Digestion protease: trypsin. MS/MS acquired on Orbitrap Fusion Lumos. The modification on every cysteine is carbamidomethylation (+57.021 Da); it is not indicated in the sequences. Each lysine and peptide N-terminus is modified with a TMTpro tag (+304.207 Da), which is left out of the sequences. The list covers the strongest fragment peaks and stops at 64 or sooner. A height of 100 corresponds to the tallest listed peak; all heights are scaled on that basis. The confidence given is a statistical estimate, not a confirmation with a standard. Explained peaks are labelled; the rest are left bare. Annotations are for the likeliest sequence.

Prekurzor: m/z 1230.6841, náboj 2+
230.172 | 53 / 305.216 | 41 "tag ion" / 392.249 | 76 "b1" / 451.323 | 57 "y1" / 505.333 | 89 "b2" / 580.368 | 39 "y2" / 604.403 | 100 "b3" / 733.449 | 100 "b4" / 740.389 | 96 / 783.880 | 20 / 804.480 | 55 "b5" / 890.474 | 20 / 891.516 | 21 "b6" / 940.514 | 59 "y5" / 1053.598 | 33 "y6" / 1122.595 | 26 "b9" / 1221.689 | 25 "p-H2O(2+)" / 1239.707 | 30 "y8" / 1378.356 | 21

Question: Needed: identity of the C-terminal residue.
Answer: K, lysine.

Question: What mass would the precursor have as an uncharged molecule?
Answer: M = (m/z − 1.00728) × 2 = 2459.354 Da.

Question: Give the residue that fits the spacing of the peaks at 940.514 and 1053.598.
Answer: The gap amounts to 113.084; the matching residue is leucine or isoleucine (L/I) at residue mass 113.084.

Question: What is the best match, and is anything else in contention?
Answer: SLVEASSSGVSVLSLCEK, probability 99%

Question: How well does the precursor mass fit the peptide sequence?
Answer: A theoretical m/z of 1230.6792 puts the error at +4.0 ppm.